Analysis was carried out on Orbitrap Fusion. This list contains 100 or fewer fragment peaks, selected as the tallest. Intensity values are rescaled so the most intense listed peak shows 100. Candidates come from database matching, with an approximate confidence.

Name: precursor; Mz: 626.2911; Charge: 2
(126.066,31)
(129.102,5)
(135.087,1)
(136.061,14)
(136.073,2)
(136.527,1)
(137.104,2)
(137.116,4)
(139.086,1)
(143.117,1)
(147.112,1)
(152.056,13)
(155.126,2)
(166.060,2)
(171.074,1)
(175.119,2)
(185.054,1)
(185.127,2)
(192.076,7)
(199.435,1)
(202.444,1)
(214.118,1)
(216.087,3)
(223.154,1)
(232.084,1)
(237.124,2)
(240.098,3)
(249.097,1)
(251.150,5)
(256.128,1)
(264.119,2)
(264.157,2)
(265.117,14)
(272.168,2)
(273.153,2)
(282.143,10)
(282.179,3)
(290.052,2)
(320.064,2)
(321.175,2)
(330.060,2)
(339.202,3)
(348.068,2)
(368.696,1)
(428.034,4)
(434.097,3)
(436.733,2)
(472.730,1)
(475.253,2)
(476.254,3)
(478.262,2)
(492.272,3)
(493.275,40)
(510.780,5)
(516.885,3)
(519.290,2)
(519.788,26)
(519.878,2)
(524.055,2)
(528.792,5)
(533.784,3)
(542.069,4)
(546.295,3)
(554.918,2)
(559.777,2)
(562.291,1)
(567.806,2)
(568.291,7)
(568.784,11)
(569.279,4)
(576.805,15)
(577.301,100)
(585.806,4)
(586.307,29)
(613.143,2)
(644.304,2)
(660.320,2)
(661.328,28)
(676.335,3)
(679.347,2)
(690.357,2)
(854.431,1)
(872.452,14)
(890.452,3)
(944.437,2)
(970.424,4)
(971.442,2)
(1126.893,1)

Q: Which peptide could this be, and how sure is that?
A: DR[+10.0083]PVGGS[+79.9663]PGGPR[+10.0083]
Estimated confidence: 99%

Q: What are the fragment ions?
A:
* 185.127 = y1
* 214.118 = int VGG
* 265.117 = b2-NH3
* 282.143 = b2
* 282.179 = y2
* 339.202 = y3
* 476.254 = y5-NH3
* 478.262 = b4
* 493.275 = y5
* 519.788 = y11-H3PO4++
* 559.777 = y11-H2O++
* 562.291 = y6-H3PO4
* 568.784 = y11++
* 569.279 = y11++ isotope
* 577.301 = precursor-H3PO4++
* 661.328 = b7-H3PO4
* 676.335 = y8-H3PO4

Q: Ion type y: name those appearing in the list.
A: y1, y2, y3, y5 and y11.

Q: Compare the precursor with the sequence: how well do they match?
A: Calc. m/z 626.2909, error +0.4 ppm.